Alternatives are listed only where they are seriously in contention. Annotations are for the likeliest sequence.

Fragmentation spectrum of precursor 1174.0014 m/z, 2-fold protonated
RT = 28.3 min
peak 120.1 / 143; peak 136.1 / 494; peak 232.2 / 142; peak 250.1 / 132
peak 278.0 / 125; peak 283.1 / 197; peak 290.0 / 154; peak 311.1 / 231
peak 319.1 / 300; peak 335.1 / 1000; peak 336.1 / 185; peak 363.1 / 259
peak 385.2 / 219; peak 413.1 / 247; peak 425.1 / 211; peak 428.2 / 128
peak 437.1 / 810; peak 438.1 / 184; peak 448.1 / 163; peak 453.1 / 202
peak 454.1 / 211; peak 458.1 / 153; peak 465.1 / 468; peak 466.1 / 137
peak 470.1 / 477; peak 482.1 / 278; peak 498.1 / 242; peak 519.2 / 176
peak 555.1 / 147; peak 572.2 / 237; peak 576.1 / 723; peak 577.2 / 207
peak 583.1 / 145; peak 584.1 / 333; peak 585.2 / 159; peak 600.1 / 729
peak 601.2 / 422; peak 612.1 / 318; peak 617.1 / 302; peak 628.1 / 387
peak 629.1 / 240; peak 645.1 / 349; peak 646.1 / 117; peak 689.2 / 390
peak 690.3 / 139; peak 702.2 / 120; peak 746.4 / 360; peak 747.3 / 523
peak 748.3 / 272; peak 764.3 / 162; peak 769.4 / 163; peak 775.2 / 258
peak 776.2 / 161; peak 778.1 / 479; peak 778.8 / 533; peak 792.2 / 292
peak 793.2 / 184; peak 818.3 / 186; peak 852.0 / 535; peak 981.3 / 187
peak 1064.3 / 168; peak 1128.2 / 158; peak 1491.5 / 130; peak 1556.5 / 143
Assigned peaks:
232.2	y(2) +GR
319.1	y(3) +S
448.1	y(4) +E
519.2	y(5) +A
576.1	y(6) +G
689.2	y(7) +I
818.3	y(8) +E
981.3	y(9) +Y
778.8	y(15)²⁺
852.0	y(16)²⁺ +F
335.1	b(3) +YGN
498.1	b(4) +Y
645.1	b(5) +F
792.2	b(6) +F
769.4	y(15)-H2O²⁺
628.1	b(5)-NH3
775.2	b(6)-NH3
470.1	a(4)
764.3	a(6)
120.1	Imm-F
577.2	y(6) 13C
646.1	b(5) 13C
690.3	y(7) 13C
776.2	b(6)-NH3 13C
793.2	b(6) 13C
Ranking:
* YGNYFFPGTGDM[+15.9949]YEIGAESGR, secure, 99%
PTMs: oxidation on M12
Molecular formula: C105H143N25O35S
Monoisotopic mass: 2345.9899 Da
Intensity explained: 42%
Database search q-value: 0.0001
Protein match: Histone deacetylase (HDAC3, Q9VNC2)
Position in protein: 200-220
Species: Drosophila melanogaster
Precursor neutral mass: 2345.988 Da
Stretches of unproven order: Y1-N3, P7-M12, G20-R21

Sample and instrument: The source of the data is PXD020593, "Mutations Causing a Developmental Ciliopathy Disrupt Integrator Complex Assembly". The study's record names Drosophila melanogaster and Homo sapiens. The peptides come from proteins digested with trypsin. Mass spectrometer: Orbitrap Fusion. Fragment masses are of low resolution, good to about 0.5 m/z.